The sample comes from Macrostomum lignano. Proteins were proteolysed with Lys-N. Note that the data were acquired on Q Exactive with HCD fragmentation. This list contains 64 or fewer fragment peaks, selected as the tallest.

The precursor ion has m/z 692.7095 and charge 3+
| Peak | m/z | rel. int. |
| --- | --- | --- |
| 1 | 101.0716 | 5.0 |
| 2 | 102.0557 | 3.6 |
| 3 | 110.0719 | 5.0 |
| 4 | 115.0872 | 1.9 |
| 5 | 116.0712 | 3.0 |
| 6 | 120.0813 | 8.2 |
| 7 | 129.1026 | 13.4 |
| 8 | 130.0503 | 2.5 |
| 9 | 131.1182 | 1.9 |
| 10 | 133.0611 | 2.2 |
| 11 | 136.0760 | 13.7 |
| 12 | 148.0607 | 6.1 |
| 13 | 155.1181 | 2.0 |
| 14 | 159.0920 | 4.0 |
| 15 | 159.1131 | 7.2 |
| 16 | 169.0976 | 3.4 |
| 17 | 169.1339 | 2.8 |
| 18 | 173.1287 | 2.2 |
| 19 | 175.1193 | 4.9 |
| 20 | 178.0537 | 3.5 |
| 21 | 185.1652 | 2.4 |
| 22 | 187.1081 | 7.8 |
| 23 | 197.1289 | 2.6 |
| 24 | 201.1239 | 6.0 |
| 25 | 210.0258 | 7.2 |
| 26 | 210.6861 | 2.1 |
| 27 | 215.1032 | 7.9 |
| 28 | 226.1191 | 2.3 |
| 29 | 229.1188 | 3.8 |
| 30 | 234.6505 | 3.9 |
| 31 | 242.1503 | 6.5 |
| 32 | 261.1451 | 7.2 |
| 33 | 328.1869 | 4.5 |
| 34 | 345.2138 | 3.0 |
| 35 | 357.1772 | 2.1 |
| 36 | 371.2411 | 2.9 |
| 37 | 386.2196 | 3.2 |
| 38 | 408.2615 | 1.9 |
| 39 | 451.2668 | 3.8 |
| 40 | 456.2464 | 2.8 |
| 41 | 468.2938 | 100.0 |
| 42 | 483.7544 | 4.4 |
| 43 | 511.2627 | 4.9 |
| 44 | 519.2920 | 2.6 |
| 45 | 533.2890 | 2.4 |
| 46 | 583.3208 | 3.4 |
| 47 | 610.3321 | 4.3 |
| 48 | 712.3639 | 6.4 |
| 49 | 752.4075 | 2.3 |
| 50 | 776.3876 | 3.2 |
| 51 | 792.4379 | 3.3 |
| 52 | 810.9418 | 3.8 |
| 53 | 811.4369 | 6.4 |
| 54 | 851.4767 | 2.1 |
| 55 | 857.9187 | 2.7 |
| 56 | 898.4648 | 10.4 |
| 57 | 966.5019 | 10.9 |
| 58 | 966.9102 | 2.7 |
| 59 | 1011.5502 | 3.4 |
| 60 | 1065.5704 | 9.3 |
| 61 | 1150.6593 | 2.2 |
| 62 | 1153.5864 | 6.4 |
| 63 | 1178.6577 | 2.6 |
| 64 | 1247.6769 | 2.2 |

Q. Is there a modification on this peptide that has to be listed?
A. No reportable modification.

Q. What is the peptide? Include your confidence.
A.
* VDLQPRQEVISVEDPPVR: almost certain

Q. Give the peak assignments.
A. imm. Q at 101.0716; imm. E at 102.0557; int. PV-CO at 169.1339; int. IS-CO at 173.1287; y1 at 175.1193; a2 at 187.1081; int. PV at 197.1289; int. IS at 201.1239; b2 at 215.1032; int. QP at 226.1191; int. DL at 229.1188; y4++ at 234.6505; int. LQ at 242.1503; b3 at 328.1869; int. DLQ at 357.1772; y3 at 371.2411; y4-NH3 at 451.2668; b4 at 456.2464; y4 at 468.2938; b8++ at 483.7544; int. PRQE at 511.2627; b9++ at 533.2890; y5 at 583.3208; int. PRQEV at 610.3321; y6 at 712.3639; y14++ at 810.9418; y7 at 811.4369; y8 at 898.4648; b8 at 966.5019; y9 at 1011.5502; b9 at 1065.5704; a10 at 1150.6593; b10 at 1178.6577; b11-H2O at 1247.6769